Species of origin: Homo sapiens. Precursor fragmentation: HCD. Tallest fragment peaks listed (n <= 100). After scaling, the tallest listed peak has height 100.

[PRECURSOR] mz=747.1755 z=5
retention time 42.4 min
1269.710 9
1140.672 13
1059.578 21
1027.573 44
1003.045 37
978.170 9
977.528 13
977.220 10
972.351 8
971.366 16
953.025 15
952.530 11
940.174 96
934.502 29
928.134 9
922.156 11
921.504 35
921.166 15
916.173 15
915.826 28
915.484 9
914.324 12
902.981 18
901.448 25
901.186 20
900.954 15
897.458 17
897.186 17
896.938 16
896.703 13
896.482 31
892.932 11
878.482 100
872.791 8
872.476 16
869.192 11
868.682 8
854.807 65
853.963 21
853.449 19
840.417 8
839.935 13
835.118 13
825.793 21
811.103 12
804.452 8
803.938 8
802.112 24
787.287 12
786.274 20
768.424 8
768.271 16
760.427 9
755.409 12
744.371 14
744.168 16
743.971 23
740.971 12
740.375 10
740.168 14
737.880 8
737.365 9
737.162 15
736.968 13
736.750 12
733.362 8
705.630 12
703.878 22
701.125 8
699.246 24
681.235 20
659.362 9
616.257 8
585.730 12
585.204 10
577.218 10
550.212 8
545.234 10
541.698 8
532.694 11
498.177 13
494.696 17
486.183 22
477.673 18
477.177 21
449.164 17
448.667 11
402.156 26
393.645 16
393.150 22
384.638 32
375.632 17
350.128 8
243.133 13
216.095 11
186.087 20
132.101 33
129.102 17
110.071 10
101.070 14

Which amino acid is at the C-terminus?
Leucine or isoleucine (L/I)

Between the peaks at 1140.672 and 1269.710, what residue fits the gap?
Spacing 129.038 -> glutamate (E), residue mass 129.043.

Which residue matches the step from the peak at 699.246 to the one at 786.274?
A difference of 87.028 is observed; it matches serine (S), residue mass 87.032.

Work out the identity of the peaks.
y1 at 132.101, y10 at 1027.573, y11 at 1140.672, y12 at 1269.710, y13++ at 703.878, y14++ at 760.427, y16++ at 853.449, y17++ at 902.981, y18++ at 952.530, y19++ at 1003.045, y20++ at 1059.578, y23+++ at 802.112, y24+++ at 825.793, y25+++ at 854.807, y26+++ at 878.482, y27+++ at 921.166, y28+++ at 940.174, b4 at 498.177, b5 at 585.204, b6 at 699.246, b6++ at 350.128, b7 at 786.274, b7++ at 393.645, b8 at 914.324, b9 at 971.366, b9++ at 486.183, b10++ at 550.212, b11++ at 585.730, y2-H2O at 243.133, b6-H2O at 681.235, b7-H2O at 768.271, b7-H2O++ at 384.638, b8-H2O++ at 448.667, b8-NH3++ at 449.164, b9-H2O++ at 477.177, b9-NH3++ at 477.673, b10-NH3++ at 541.698, b11-NH3++ at 577.218, internal-QG at 186.087, internal-SQ at 216.095, Imm-Q at 101.070, Imm-H at 110.071, y27+++ isotope at 921.504, y18++ isotope at 953.025

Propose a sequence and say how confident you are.
EC[Carbamidomethyl]HASNSQGQASASAKITVVDALHEIPVKKGEGAEL
Match confidence: 99%

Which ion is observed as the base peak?
The peak at m/z 878.482 is assigned to y26+++, which represents the last 26 residues (ASASAKITVVDALHEIPVKKGEGAEL), charge 3+.

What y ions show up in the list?
y1, y10, y11, y12, y13, y14, y16, y17, y18, y19, y20, y23, y24, y25, y26, y27 and y28.

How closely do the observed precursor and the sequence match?
The calculated m/z comes out at 747.1790, for an error of -4.6 ppm.

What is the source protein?
Insulin-like growth factor-binding protein 7 (IGFBP7, Q16270), residues 247 to 282.